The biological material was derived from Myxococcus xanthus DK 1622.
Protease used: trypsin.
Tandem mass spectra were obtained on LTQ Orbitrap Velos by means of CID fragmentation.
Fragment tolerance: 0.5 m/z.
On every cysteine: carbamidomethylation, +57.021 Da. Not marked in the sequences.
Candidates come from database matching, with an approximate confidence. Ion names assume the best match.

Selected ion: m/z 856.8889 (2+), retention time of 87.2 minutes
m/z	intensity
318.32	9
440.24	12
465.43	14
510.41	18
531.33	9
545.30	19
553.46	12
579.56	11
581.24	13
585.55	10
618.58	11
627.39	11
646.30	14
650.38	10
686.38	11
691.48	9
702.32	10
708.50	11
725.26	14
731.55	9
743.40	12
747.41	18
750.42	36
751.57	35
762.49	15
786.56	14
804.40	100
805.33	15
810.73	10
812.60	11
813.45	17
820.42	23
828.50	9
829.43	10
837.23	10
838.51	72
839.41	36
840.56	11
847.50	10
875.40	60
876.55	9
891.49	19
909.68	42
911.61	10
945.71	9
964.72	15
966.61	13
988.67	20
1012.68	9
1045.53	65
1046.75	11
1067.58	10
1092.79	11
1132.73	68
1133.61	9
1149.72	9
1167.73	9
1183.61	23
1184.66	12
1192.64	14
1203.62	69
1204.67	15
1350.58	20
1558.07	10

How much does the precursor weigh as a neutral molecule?
1711.763 Da [(m/z − 1.00728) × 2].

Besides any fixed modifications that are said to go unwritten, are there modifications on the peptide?
None.

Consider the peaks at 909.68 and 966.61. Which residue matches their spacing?
It works out to 56.93, which fits glycine (G) (residue mass 57.02).

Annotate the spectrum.
804.40: y7, 838.51: b9, 1203.62: y12, 1132.73: y11, 1045.53: y10, 875.40: y8, 909.68: b10, 839.41: b9 isotope, 820.42: b9-H2O, 1350.58: y13, 988.67: y9, 891.49: b10-H2O, 747.41: y6, 510.41: b5, 1204.67: y12 isotope, 805.33: y7 isotope, 646.30: y5, 725.26: b8, 581.24: b6, 966.61: b11, 553.46: a6, 650.38: b7-H2O, 1067.58: b12, 1133.61: y11 isotope, 876.55: y8 isotope, 531.33: y4

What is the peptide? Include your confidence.
YGAAFASGLAGTDMLMH, probability 99%

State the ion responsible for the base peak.
m/z 804.40 is assigned as y7, that is, the last 7 residues (GTDMLMH), charge 1+.

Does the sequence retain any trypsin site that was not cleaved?
Zero missed sites.